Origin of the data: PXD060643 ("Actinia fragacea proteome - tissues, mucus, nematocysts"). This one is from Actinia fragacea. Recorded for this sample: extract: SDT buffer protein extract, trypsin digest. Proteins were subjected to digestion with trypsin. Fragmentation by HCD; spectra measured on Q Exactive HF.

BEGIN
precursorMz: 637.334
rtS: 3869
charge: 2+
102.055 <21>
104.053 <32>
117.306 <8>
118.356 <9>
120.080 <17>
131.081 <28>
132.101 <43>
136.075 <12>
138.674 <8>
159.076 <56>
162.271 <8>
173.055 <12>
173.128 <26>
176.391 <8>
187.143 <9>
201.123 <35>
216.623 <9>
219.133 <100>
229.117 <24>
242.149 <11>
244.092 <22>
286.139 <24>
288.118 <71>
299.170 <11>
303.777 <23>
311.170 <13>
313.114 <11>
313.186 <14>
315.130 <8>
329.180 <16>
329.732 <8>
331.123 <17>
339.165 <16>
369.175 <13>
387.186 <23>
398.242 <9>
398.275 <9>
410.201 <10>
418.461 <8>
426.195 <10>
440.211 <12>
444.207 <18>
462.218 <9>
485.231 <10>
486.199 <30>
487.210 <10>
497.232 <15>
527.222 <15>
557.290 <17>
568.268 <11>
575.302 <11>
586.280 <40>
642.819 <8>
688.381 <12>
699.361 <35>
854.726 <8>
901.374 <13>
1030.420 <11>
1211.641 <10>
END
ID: SAEVAGAIIDGASL
Probability: 0.99
Modified residues: none
Chemical formula: C54H92N14O21
Matched intensity: 65%
From protein: DELTA-actitoxin-Afr1c (A0A515MEN7)
Precursor neutral mass: 1272.653 Da
Cleavage: one end was not made by the enzyme
Fragment annotation: 132.101 -> y_1; 219.133 -> y_2; 462.218 -> y_5; 575.302 -> y_6; 688.381 -> y_7; 159.076 -> b_2; 288.118 -> b_3; 387.186 -> b_4; 586.280 -> b_7; 699.361 -> b_8; 201.123 -> y_2-H2O; 329.180 -> y_4-H2O; 444.207 -> y_5-H2O; 557.290 -> y_6-H2O; 369.175 -> b_4-H2O; 440.211 -> b_5-H2O; 497.232 -> b_6-H2O; 568.268 -> b_7-H2O; 131.081 -> a_2; 173.055 -> internal DG; 229.117 -> internal EV; 242.149 -> internal GAI; 244.092 -> internal DGA; 286.139 -> internal IDG; 299.170 -> internal VAGA; 313.186 -> internal AGAI; 331.123 -> internal DGAS; 102.055 -> imm. E